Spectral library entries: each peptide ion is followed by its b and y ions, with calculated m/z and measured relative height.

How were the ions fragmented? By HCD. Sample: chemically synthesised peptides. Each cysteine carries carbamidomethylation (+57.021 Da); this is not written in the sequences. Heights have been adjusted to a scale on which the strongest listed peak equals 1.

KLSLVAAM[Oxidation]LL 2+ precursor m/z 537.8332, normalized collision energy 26
1) [132.102,0.240] <y1>
2) [242.186,0.030] <b2>
3) [245.186,0.590] <y2>
4) [306.708,0.010] <b6^2+>
5) [329.218,0.030] <b3>
6) [342.226,0.240] <b7^2+>
7) [392.221,0.140] <y3>
8) [415.744,1.000] <b8^2+>
9) [442.302,0.070] <b4>
10) [463.258,0.080] <y4>
11) [472.286,0.120] <b9^2+>
12) [534.296,0.120] <y5>
13) [541.371,0.320] <b5>
14) [612.408,0.160] <b6>
15) [633.364,0.040] <y6>
16) [683.445,0.390] <b7>
17) [830.480,0.900] <b8>
18) [943.565,0.320] <b9>

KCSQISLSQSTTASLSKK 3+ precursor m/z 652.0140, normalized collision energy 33
1) [147.113,0.294] <y1>
2) [252.615,0.044] <b4^2+>
3) [275.208,0.265] <y2>
4) [289.133,0.132] <b2>
5) [309.157,0.073] <b5^2+>
6) [317.200,0.029] <y6^2+>
7) [352.673,0.353] <b6^2+>
8) [362.240,0.382] <y3>
9) [367.724,0.103] <y7^2+>
10) [418.248,0.059] <y8^2+>
11) [452.731,0.176] <b8^2+>
12) [461.764,0.088] <y9^2+>
13) [475.324,0.221] <y4>
14) [504.223,0.368] <b4>
15) [562.356,0.573] <y5>
16) [569.309,0.132] <y11^2+>
17) [617.308,0.515] <b5>
18) [625.851,0.044] <y12^2+>
19) [633.393,0.544] <y6>
20) [704.340,0.720] <b6>
21) [734.441,0.765] <y7>
22) [817.424,0.588] <b7>
23) [833.455,0.029] <y16^2+>
24) [835.488,0.632] <y8>
25) [904.456,0.294] <b8>
26) [913.470,0.103] <y17^2+>
27) [922.520,1.000] <y9>
28) [1032.514,0.118] <b9>
29) [1050.579,0.206] <y10>
30) [1137.611,0.250] <y11>
31) [1337.727,0.073] <y13>

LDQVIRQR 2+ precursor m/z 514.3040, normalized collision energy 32
1) [175.119,0.180] <y1>
2) [229.118,0.040] <b2>
3) [286.685,0.020] <y4^2+>
4) [303.178,0.060] <y2>
5) [357.177,0.120] <b3>
6) [400.248,1.000] <y6^2+>
7) [456.245,0.040] <b4>
8) [457.762,0.090] <y7^2+>
9) [572.363,0.040] <y4>
10) [671.431,0.020] <y5>
11) [725.430,0.040] <b6>
12) [853.489,0.040] <b7>
13) [914.517,0.020] <y7>

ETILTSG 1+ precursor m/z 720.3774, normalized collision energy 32
1) [163.071,0.140] <y2>
2) [231.098,0.560] <b2>
3) [264.119,0.260] <y3>
4) [344.182,1.000] <b3>
5) [377.203,0.060] <y4>
6) [457.266,0.200] <b4>
7) [558.313,0.060] <b5>

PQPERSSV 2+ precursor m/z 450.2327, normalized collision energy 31
1) [226.119,0.230] <b2>
2) [337.677,0.030] <y6^2+>
3) [448.251,0.040] <y4>
4) [577.294,0.020] <y5>
5) [674.347,1.000] <y6>
6) [802.405,0.060] <y7>

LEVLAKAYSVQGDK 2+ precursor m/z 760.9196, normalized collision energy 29
1) [147.113,0.160] <y1>
2) [243.134,1.000] <b2>
3) [319.161,0.260] <y3>
4) [342.202,0.900] <b3>
5) [447.220,0.180] <y4>
6) [455.286,0.200] <b4>
7) [498.261,0.080] <y9^2+>
8) [526.324,0.200] <b5>
9) [533.780,0.080] <y10^2+>
10) [546.288,0.100] <y5>
11) [590.322,0.260] <y11^2+>
12) [633.320,0.240] <y6>
13) [639.856,0.820] <y12^2+>
14) [654.419,0.060] <b6>
15) [704.378,0.180] <y13^2+>
16) [725.456,0.160] <b7>
17) [796.384,0.440] <y7>
18) [867.421,0.860] <y8>
19) [888.519,0.080] <b8>
20) [995.516,0.660] <y9>
21) [1066.553,0.720] <y10>
22) [1074.619,0.140] <b10>
23) [1179.637,0.340] <y11>
24) [1202.678,0.060] <b11>
25) [1278.705,0.140] <y12>
26) [1374.726,0.080] <b13>

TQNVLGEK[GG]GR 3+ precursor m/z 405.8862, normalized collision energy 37
1) [175.119,0.170] <y1>
2) [230.114,0.610] <b2>
3) [232.140,0.280] <y2>
4) [302.164,0.070] <y4^2+>
5) [344.156,0.390] <b3>
6) [443.225,0.150] <b4>
7) [474.278,0.310] <y3>
8) [603.321,0.460] <y4>
9) [660.342,1.000] <y5>
10) [773.426,0.390] <y6>
11) [872.495,0.050] <y7>

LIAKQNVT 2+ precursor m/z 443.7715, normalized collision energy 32
1) [120.066,0.850] <y1>
2) [219.134,0.080] <y2>
3) [227.175,0.560] <b2>
4) [298.213,0.070] <b3>
5) [334.708,0.040] <b6^2+>
6) [426.307,0.080] <b4>
7) [461.235,0.110] <y4>
8) [554.366,0.170] <b5>
9) [589.330,0.160] <y5>
10) [660.367,0.950] <y6>
11) [668.409,1.000] <b6>
12) [767.477,0.100] <b7>
13) [773.452,0.130] <y7>

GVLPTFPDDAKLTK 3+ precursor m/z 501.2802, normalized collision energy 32
1) [147.113,0.110] <y1>
2) [157.097,0.460] <b2>
3) [248.160,0.130] <y2>
4) [270.181,0.180] <b3>
5) [280.692,0.190] <y5^2+>
6) [338.205,0.060] <y6^2+>
7) [361.245,0.110] <y3>
8) [395.719,0.010] <y7^2+>
9) [444.245,0.740] <y8^2+>
10) [489.340,0.080] <y4>
11) [517.779,0.440] <y9^2+>
12) [560.377,0.120] <y5>
13) [568.303,0.080] <y10^2+>
14) [616.830,0.580] <y11^2+>
15) [673.372,0.030] <y12^2+>
16) [675.404,0.100] <y6>
17) [790.430,0.150] <y7>
18) [887.483,1.000] <y8>
19) [1034.552,0.260] <y9>
20) [1135.599,0.160] <y10>